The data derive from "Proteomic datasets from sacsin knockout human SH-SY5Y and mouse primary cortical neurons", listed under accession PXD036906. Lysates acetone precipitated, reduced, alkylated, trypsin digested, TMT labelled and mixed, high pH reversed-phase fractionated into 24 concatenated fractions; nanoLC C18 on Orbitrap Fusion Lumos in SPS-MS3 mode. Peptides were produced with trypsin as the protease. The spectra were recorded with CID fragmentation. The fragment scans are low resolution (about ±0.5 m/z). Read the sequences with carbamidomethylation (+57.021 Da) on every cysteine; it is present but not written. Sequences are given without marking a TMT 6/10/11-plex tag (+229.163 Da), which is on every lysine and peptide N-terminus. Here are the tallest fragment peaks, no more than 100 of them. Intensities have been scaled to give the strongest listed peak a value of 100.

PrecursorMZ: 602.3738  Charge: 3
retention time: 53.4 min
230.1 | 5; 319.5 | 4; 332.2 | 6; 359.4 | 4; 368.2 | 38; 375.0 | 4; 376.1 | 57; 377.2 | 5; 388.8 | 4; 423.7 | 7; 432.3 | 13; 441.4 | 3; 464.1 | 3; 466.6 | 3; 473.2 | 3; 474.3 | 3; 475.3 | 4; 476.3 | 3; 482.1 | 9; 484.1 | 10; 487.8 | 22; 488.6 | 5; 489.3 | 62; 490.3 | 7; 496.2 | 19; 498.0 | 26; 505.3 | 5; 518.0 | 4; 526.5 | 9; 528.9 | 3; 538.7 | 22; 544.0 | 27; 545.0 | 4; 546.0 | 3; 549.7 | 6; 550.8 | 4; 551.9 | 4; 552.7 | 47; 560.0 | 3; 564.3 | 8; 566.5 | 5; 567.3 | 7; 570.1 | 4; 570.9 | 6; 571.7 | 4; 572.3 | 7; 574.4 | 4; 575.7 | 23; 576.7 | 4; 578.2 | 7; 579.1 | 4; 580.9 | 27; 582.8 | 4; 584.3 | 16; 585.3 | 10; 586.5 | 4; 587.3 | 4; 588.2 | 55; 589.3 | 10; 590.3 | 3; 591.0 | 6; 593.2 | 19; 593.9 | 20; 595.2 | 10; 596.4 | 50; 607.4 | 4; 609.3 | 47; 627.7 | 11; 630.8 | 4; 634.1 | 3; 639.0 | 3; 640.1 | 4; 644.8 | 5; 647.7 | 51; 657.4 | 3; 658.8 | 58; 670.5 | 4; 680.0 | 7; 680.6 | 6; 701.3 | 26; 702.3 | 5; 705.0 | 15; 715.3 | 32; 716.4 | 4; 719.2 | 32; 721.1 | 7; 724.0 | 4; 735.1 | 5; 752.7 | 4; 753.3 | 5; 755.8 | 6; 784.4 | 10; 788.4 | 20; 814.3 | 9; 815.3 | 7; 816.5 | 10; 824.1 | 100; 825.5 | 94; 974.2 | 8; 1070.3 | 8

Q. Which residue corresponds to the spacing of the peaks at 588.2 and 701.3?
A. Subtraction gives 113.1, which matches the residue mass of leucine or isoleucine (L/I) (113.1).

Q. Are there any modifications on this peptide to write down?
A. No, there is none to report.

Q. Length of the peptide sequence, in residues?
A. The peptide is 11 residues long.

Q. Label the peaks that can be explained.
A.
* 368.2 = b4^2+
* 376.1 = y1
* 377.2 = y1 M+1
* 432.3 = b5^2+
* 464.1 = b2
* 489.3 = y2
* 490.3 = y2 M+1
* 496.2 = b6^2+
* 552.7 = b7^2+
* 584.3 = y8-H2O^2+
* 588.2 = y3
* 589.3 = y3 M+1
* 593.2 = y8^2+
* 596.4 = precursor-H2O^3+
* 609.3 = b8^2+
* 658.8 = b9^2+
* 701.3 = y4
* 702.3 = y4 M+1
* 715.3 = b10^2+
* 814.3 = y5

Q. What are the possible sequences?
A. AYRDQQLLVLK (confidence 99%)

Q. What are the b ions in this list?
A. b2, b4, b5, b6, b7, b8, b9 and b10.

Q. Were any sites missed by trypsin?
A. 1: after R3.

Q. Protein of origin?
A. Acyl-CoA:lysophosphatidylglycerol acyltransferase 1 (Lpgat1, Q91YX5), residues 154 to 164.